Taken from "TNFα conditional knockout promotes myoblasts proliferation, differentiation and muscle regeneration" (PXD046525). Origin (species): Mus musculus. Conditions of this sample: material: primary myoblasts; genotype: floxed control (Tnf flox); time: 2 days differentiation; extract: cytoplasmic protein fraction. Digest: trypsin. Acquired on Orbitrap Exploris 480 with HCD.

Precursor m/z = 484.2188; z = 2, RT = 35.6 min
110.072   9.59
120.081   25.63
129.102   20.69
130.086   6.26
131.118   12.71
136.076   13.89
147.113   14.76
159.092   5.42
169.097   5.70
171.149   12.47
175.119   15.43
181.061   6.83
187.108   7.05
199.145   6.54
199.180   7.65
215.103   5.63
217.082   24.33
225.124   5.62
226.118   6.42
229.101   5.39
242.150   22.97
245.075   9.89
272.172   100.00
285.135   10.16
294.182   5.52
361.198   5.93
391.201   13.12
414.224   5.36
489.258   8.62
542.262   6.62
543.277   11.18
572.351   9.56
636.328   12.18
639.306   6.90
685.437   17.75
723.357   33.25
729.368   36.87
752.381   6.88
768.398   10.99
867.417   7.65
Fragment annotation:
120.081	Imm-F
159.092	Imm-W
175.119	y1
217.082	a2
245.075	b2
361.198	y2
489.258	y3
636.328	y4
723.357	y5
Proposed peptide: DESFQWR
Est. probability: 99%
Competing matches: n/a
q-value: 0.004
Source protein: Motile sperm domain-containing protein 2 (Mospd2, Q9CWP6)
Measured neutral mass: 966.423 Da
Order taken from the database: D1-E2